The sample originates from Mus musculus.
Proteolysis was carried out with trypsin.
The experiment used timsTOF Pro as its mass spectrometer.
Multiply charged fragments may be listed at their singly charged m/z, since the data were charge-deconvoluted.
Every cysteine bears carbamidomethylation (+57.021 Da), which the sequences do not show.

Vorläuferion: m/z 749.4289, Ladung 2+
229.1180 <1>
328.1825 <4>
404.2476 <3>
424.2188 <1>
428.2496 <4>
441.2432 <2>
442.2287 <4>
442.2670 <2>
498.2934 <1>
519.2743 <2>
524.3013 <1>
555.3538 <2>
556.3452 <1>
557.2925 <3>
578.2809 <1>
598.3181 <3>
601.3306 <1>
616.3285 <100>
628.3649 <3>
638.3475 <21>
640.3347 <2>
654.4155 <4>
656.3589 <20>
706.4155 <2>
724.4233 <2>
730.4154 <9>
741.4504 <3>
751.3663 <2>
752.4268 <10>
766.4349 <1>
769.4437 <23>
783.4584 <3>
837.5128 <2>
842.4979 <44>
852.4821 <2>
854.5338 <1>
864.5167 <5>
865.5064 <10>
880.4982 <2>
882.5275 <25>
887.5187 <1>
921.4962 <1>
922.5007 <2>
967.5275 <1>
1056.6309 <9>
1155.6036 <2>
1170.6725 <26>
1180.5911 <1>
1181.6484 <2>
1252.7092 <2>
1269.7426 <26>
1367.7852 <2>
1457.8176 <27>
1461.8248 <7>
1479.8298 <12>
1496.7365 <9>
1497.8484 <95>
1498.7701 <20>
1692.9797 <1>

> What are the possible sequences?
EVVNK(+86.04)LIPDSIGK, 90%

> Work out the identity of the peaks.
| m/z | ion |
|---|---|
| 229.1180 | b2+ |
| 328.1825 | b3+ |
| 404.2476 | y4+ |
| 424.2188 | b4-H2O+ |
| 428.2496 | internal-VNK(+86.04) |
| 442.2287 | b4+ |
| 442.2670 | internal-NK(+86.04)L |
| 519.2743 | y5+ |
| 598.3181 | y6-H2O+ |
| 616.3285 | y6+ |
| 628.3649 | a5+ |
| 638.3475 | b5-H2O+ |
| 656.3589 | b5+ |
| 741.4504 | a6+ |
| 752.4268 | b6-NH3+ |
| 769.4437 | b6+ |
| 842.4979 | y8+ |
| 854.5338 | a7+ |
| 864.5167 | b7-H2O+ |
| 865.5064 | b7-NH3+ |
| 882.5275 | b7+ |
| 1056.6309 | y9+ |
| 1170.6725 | y10+ |
| 1181.6484 | b10+ |
| 1252.7092 | y11-NH3+ |
| 1269.7426 | y11+ |
| 1497.8484 | precursor+ |

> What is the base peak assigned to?
Peak at m/z 616.3285, assigned y6+: the last 6 residues (PDSIGK), charge 1+.

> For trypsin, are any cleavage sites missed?
It has none.

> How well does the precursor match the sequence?
With a calculated m/z of 749.4298, the error comes to -1.2 ppm.

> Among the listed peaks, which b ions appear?
b2, b3, b4, b5, b6, b7 and b10.